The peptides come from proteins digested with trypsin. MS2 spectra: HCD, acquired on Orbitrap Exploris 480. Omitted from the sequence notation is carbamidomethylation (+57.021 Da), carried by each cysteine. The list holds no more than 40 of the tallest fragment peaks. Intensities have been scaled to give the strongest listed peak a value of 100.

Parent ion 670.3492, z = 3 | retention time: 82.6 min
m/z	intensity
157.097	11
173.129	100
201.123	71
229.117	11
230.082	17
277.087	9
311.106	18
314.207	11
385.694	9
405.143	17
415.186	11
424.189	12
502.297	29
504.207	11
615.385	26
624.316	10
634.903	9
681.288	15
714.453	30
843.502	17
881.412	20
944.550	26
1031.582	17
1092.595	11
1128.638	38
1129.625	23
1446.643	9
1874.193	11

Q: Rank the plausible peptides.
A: {"TVIYM[Oxidation]EQPSTEVINQLK": "99%"}

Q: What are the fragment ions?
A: 173.129 a2 | 201.123 b2 | 229.117 EV internal | 277.087 M[Oxidation]E internal | 311.106 YM[Oxidation] internal | 314.207 b3 | 405.143 M[Oxidation]EQ internal | 415.186 PSTE internal | 424.189 IYM[Oxidation] internal | 502.297 y4 | 615.385 y5 | 624.316 b5 | 714.453 y6 | 843.502 y7 | 881.412 b7 | 944.550 y8 | 1031.582 y9 | 1128.638 y10

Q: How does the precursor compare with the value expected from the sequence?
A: The expected m/z is 670.3468, making the error +3.5 ppm.